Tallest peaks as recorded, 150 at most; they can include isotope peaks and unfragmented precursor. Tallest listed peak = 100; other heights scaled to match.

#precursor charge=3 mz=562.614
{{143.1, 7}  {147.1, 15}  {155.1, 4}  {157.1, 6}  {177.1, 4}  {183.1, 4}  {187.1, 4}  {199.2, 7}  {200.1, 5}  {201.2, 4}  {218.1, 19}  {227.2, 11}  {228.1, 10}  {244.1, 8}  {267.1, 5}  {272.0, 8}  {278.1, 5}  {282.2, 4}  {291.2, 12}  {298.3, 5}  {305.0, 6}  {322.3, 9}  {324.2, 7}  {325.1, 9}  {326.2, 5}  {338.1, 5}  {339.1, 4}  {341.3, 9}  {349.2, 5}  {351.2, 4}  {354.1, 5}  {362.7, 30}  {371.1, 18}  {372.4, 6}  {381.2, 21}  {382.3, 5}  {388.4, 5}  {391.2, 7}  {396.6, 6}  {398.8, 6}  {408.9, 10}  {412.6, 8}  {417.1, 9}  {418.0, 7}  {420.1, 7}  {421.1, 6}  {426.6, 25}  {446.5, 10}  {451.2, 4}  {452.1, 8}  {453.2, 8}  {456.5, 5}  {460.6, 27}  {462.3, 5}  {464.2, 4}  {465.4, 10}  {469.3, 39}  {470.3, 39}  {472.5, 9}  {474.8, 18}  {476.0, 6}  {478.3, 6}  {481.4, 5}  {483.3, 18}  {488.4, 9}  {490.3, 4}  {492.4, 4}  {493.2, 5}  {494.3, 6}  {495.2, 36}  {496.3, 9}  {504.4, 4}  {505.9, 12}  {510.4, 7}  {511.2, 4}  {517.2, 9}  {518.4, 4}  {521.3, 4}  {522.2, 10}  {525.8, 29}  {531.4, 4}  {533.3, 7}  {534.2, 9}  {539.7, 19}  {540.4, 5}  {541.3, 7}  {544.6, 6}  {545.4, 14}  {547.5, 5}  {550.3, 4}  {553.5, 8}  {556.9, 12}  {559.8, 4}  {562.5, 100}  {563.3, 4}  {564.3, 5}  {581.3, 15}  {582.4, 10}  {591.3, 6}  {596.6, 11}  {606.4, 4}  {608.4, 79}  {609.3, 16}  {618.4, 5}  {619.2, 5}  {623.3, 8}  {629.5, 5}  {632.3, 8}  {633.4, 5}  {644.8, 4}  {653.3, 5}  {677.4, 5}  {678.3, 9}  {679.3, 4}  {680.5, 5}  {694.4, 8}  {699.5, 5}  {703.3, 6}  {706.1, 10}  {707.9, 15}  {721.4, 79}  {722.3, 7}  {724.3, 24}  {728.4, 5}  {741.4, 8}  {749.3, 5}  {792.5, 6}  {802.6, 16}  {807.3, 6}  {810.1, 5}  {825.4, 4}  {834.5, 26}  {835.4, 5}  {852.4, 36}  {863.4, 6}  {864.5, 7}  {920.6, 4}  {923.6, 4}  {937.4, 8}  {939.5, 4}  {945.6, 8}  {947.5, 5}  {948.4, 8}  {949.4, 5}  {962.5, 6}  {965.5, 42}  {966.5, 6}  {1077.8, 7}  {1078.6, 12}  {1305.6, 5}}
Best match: GM[Oxidation]SVYGLGRQVYDPK [90%]
PTMs: oxidation on M2 | Intensity explained: 13% | Bonds covered: 8 of 14 | Source protein: Calponin-3 (CNN3, Q15417) | Location: 257-271 | Taxon: Homo sapiens | Residues whose order the peaks leave open: G1-M2, S3-L7, Y12-D13
Annotated peaks: b9++ (469.3); b7++ (362.7); b7+ (724.3); y1+ (147.1); parent-H2O+++ (556.9); y2-NH3+ (227.2); y4+ (522.2); y3-H2O+ (341.3); y13++ (741.4); b9+ (937.4); y2+ (244.1); y7++ (453.2); b10++ (533.3); y8+ (962.5); y6+ (749.3); a2+ (177.1)

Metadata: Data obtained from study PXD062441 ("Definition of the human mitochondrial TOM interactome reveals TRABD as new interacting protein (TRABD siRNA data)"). Sample from Homo sapiens. The sample: strain: HEK293 Flp-In T-REx; material: whole cell lysate; medium: SILAC DMEM high glucose with 10% dialyzed FBS; time: 72 h after siRNA transfection; silac mix: TRABD siRNA versus non-targeting siRNA. enzyme=trypsin. Fragmentation was carried out by HCD, with Orbitrap Ascend as the instrument. MS2 resolution: low (0.5 m/z tolerance).